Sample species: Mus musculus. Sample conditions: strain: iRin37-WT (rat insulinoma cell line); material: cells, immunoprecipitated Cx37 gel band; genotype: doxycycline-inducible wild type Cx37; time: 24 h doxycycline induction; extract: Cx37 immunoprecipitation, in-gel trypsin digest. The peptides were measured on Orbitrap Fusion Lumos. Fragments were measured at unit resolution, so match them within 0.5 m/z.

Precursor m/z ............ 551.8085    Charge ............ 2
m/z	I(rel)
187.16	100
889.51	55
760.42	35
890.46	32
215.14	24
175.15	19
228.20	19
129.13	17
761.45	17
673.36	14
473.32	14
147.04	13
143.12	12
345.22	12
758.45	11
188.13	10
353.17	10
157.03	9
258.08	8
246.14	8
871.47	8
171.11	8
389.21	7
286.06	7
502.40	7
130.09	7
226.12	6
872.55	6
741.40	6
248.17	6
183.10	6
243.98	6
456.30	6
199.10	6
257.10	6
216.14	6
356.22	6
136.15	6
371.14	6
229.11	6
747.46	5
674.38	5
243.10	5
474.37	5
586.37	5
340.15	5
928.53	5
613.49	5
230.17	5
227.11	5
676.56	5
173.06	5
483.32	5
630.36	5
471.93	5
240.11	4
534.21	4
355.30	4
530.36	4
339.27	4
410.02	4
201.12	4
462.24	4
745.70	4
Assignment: unidentified